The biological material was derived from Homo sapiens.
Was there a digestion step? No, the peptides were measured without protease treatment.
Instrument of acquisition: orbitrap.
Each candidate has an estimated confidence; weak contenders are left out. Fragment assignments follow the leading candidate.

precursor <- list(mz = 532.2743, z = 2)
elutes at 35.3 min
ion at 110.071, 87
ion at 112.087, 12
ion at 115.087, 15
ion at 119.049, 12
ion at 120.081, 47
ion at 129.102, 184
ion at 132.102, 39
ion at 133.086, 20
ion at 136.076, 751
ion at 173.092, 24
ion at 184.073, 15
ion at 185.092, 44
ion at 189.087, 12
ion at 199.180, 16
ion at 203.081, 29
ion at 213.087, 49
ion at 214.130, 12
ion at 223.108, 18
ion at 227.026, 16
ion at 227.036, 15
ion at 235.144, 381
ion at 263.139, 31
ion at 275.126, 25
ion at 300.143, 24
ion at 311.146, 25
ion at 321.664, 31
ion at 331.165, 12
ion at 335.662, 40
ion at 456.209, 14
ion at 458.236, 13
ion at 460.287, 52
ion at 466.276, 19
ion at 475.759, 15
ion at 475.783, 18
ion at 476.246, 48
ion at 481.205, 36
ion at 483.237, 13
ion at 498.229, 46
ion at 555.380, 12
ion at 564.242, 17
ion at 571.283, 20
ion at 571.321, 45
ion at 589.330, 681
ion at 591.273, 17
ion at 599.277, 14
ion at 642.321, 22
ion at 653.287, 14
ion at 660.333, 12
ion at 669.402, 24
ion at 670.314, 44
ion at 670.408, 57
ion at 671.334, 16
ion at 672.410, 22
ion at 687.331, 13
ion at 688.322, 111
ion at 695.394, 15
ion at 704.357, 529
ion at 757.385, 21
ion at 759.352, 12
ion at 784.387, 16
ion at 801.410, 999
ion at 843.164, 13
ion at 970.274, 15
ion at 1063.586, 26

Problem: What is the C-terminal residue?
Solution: L/I (leucine or isoleucine).

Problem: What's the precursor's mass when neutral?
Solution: Evaluating 2 × (m/z − 1.00728) gives 1062.534 Da.

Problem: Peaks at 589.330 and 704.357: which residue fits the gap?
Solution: The spacing of 115.027 matches aspartate (D), whose residue mass is 115.027.

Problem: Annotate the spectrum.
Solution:
m/z 132.10: y1 +L
m/z 460.29: y4 +RTA
m/z 589.33: y5 +E
m/z 704.36: y6 +D
m/z 801.41: y7 +P
m/z 263.14: b2 +VY
m/z 571.32: y5-H2O
m/z 687.33: y6-NH3
m/z 784.39: y7-NH3
m/z 235.14: a2
m/z 173.09: int(TA)
m/z 185.09: int(PD-CO)
m/z 213.09: int(PD)
m/z 458.24: int(ERTA)
m/z 498.23: int(PDER)
m/z 599.28: int(PDERT)
m/z 670.31: int(PDERTA)
m/z 112.09: R-NH3 immonium
m/z 136.08: Y immonium

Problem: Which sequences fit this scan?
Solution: VYPDERTAL [confident, 99%]

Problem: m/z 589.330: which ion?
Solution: At m/z 589.330: y5, corresponding to the last 5 residues (ERTAL), charge 1+.